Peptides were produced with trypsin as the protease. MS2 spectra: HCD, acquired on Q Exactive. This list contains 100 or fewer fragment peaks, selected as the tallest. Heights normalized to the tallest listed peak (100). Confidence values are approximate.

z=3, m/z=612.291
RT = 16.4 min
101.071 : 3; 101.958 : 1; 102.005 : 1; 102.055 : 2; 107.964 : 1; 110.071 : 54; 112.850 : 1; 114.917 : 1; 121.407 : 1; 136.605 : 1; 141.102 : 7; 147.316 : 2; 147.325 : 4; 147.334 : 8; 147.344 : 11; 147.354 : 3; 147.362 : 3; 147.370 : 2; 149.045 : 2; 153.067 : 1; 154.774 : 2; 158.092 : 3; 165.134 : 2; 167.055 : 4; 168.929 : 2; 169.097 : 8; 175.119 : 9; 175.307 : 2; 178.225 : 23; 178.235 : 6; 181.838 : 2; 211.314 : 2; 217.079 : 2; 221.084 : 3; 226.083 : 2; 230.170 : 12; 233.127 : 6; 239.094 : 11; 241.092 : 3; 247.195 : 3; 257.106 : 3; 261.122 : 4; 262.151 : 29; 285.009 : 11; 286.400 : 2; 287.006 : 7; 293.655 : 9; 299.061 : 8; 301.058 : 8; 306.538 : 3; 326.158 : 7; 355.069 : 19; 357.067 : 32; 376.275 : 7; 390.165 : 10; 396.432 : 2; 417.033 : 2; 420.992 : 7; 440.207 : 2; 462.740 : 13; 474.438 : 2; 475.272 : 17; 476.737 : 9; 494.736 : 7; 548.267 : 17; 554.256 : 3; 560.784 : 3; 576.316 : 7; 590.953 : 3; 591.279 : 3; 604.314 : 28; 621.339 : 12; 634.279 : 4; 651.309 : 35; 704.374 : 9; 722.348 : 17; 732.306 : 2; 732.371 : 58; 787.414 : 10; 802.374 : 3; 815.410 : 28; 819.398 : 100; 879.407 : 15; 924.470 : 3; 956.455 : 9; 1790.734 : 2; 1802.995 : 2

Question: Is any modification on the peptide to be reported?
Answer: Yes, namely a TMT 6/10/11-plex tag on the N-terminus and oxidation on M6.

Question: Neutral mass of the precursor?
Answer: 1833.851 Da, calculated as (m/z − 1.00728) × 3.

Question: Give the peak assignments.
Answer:
mz,ion
819.398,y7
732.371,b5
110.071,immonium H
651.309,y5
262.151,y2
815.410,b6-CH4SO
604.314,b4
475.272,b3
722.348,y6
879.407,b6
230.170,tag ion
390.165,int(PYE)
175.119,y1
956.455,y8
704.374,a5
169.097,int(PA)
141.102,int(PA-CO)
326.158,y5²⁺
576.316,a4
233.127,int(PY-CO)
634.279,y5-NH3
261.122,int(PY)
802.374,y7-NH3
590.953,prec-CH4SO³⁺
158.092,y1-NH3
554.256,y4
101.071,immonium Q
102.055,immonium E

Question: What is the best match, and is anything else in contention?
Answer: [+229.1629]-SGTEQM[+15.9949]HPAPYESR
Confidence: 99%
Not ruled out: none

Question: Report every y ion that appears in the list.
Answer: y1, y2, y4, y5, y6, y7 and y8.

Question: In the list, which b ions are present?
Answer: b3, b4, b5 and b6.

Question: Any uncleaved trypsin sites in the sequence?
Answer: Count: 0.